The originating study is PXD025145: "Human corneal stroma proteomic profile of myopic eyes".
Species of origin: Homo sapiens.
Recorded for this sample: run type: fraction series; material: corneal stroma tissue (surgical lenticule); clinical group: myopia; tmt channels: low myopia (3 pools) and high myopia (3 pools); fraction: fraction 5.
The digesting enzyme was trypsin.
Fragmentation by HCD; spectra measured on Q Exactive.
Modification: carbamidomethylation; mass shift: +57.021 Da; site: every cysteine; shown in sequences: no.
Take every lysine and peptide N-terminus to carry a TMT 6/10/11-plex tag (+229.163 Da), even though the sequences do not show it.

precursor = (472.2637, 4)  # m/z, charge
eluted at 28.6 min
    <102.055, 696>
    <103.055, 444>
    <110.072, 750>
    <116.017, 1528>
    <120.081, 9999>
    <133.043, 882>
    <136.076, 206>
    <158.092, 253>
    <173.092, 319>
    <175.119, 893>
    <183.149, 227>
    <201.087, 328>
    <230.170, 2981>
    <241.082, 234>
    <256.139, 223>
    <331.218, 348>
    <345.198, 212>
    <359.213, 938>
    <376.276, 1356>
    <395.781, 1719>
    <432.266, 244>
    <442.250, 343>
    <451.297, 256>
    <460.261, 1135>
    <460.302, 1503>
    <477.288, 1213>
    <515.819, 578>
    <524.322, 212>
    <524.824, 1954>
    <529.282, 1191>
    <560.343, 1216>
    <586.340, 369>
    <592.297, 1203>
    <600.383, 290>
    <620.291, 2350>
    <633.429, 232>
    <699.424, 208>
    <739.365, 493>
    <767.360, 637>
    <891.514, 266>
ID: ETCFAEEGKK (prob. 99%)
Modified residues: only the fixed ones
Monoisotopic mass: 1885.0224 Da
Precursor error: +1.8 ppm
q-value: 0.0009
Protein's organism: Homo sapiens
Residues the ladder does not order: G8-K9
Annotated peaks:
    <102.055, 696> imm E
    <103.055, 444> unassigned
    <110.072, 750> unassigned
    <116.017, 1528> unassigned
    <120.081, 9999> imm F
    <133.043, 882> imm C(cam)
    <136.076, 206> unassigned
    <158.092, 253> unassigned
    <173.092, 319> internal AE-CO
    <175.119, 893> unassigned
    <183.149, 227> unassigned
    <201.087, 328> internal AE
    <230.170, 2981> tag ion
    <241.082, 234> unassigned
    <256.139, 223> unassigned
    <331.218, 348> a1
    <345.198, 212> unassigned
    <359.213, 938> b1
    <376.276, 1356> y1
    <395.781, 1719> y3^2+
    <432.266, 244> a2
    <442.250, 343> b2-H2O
    <451.297, 256> y4-H2O^2+
    <460.261, 1135> b2
    <460.302, 1503> y4^2+
    <477.288, 1213> unassigned
    <515.819, 578> y5-H2O^2+
    <524.322, 212> unassigned
    <524.824, 1954> y5^2+
    <529.282, 1191> unassigned
    <560.343, 1216> y6^2+
    <586.340, 369> unassigned
    <592.297, 1203> a3
    <600.383, 290> unassigned
    <620.291, 2350> b3
    <633.429, 232> unassigned
    <699.424, 208> unassigned
    <739.365, 493> a4
    <767.360, 637> b4
    <891.514, 266> unassigned